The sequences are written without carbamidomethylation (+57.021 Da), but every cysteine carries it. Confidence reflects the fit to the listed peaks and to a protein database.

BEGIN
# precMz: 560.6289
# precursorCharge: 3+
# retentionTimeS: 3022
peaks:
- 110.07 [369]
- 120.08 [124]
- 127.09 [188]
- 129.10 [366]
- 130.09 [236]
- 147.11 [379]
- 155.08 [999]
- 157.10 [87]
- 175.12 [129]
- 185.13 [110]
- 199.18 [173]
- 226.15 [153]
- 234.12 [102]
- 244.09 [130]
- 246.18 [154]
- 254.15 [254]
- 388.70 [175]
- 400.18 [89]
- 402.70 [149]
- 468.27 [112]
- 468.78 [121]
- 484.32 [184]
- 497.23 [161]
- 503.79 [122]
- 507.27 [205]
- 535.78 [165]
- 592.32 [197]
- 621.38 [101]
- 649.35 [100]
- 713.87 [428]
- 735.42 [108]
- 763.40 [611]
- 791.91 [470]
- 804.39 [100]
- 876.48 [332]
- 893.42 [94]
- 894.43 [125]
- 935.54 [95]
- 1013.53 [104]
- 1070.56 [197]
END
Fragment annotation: y1 +K = 147.11 | y2 +V = 246.18 | y6 = 649.35 | y7 +N = 763.40 | y8 +I = 876.48 | y9 +H = 1013.53 | y9^2 = 507.27 | y10 +G = 1070.56 | y10^2 = 535.78 | y11^2 +I = 592.32 | y14^2 +GAD = 713.87 | y16^2 +GV = 791.91 | b2 +PG = 155.08 | b3 +V = 254.15 | b6 +GAD = 497.23 | b9 +IGH = 804.39 | b9^2 = 402.70 | y1-H2O = 129.10 | y1-NH3 = 130.09 | a2 = 127.09 | a3 = 226.15 | int GV = 157.10 | int GAD = 244.09 | immonium H = 110.07
Possible sequences: {"PGVGADIGHINTNSTVK": "near certain, 99%"}
Modifications: none
Explained intensity: 77%
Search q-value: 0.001
Organism: Phaffia rhodozyma
Stretches of unproven order: G4-D6, T12-T15

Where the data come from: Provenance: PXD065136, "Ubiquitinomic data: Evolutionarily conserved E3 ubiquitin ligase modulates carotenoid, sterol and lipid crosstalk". The sample analysed here came from Phaffia rhodozyma. Experimental condition: strain: CBS 6938; material: cells; time: 12 h culture; extract: K-ε-GG ubiquitin remnant peptide enrichment. enzyme=trypsin. The measurements used Q Exactive HF-X as the mass spectrometer and HCD for fragmentation.